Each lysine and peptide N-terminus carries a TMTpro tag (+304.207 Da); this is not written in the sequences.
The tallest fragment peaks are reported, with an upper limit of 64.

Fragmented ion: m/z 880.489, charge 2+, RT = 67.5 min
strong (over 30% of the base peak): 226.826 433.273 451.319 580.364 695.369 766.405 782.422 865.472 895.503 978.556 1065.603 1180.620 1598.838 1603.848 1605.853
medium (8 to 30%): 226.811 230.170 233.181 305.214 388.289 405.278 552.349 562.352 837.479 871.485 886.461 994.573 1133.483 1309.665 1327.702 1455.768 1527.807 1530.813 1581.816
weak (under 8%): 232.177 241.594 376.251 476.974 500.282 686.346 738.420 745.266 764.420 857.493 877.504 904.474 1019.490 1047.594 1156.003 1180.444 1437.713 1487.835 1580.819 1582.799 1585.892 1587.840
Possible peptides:
1. QFDAVLSDEK | near certain
Modifications: only the fixed ones
Elemental formula: C66[13C]14H128N14[15N]4O25
Calculated monoisotopic mass: 1758.9649 Da
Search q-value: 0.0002
Source protein: Putative response regulatory protein (Bd1347, Q6MNB3)
Species: Bdellovibrio bacteriovorus
Precursor neutral mass: 1758.963 Da
Fragment ions: 695.37 [b3]; 865.47 [b5]; 433.27 [b1]; 766.41 [b4]; 895.50 [y5]; 1180.62 [b8]; 580.36 [y2]; 782.42 [y4]; 978.56 [b6]; 451.32 [y1]; 305.21 [intact tag]; 1327.70 [y9]; 994.57 [y6]; 1309.67 [b9]; 871.49 [precursor-H2O 2+]; 837.48 [a5]; 405.28 [a1]; 552.35 [a2]; 562.35 [y2-H2O]; 877.50 [y5-H2O]

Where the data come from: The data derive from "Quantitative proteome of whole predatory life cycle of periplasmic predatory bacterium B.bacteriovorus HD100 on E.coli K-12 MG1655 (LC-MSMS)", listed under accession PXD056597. Organism: Bdellovibrio bacteriovorus HD100. Sample conditions: strain: HD100 and K-12 MG1655; material: cell pellet; genotype: wild type; medium: Ca/HEPES buffer. The digesting enzyme was trypsin. Instrument: Orbitrap Fusion Lumos.